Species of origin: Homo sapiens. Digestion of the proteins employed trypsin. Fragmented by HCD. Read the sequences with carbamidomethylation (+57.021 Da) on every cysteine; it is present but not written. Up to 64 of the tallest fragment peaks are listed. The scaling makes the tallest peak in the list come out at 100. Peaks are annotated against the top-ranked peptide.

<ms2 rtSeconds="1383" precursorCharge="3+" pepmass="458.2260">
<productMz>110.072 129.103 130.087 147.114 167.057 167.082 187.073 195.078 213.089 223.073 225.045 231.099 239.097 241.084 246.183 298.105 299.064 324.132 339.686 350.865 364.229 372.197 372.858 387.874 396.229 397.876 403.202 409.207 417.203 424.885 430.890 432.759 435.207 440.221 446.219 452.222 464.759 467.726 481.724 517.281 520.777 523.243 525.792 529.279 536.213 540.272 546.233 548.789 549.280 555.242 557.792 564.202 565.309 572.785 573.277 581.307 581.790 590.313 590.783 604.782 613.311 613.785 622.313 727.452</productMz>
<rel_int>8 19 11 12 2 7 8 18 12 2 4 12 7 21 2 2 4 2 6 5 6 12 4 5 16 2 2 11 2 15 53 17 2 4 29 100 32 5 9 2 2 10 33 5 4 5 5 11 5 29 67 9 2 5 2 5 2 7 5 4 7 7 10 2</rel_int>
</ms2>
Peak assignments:
* 147.114 = y1 +K
* 246.183 = y2 +V
* 339.686 = y5 2+ +REM[Oxidation]
* 396.229 = y6 2+ +I
* 464.759 = y7 2+ +H
* 529.279 = y8 2+ +E
* 557.792 = y9 2+ +G
* 372.197 = y9 3+
* 622.313 = y10 2+ +E
* 613.785 = b10 2+
* 129.103 = y1-H2O
* 130.087 = y1-NH3
* 727.452 = y6-CH4SO
* 364.229 = y6-CH4SO 2+
* 432.759 = y7-CH4SO 2+
* 525.792 = y9-CH4SO 2+
* 548.789 = y9-H2O 2+
* 549.280 = y9-NH3 2+
* 590.313 = y10-CH4SO 2+
* 613.311 = y10-H2O 2+
* 241.084 = b2-H2O
* 298.105 = b3-H2O
* 417.203 = b7-H2O 2+
* 481.724 = b8-H2O 2+
* 555.242 = b9-H2O 2+
* 604.782 = b10-H2O 2+
* 231.099 = a2
* 452.222 = p-H2O 3+
* 187.073 = int(EG)
* 324.132 = int(GEH)
* 110.072 = imm. H
Candidate: EEGEHIREM[Oxidation]VK
Match probability: 99%
PTMs: oxidation on M9; Elemental formula: C56H93N17O21S; Mass error: +7.9 ppm; Intensity explained: 66%; Bonds covered: 8 of 10; Source protein: Nuclear pore complex protein Nup88 (NUP88, Q99567); Residues: 720-730; Protein's organism: Homo sapiens; Observed mass: 1371.656 Da; Order not shown by the fragments: R7-M9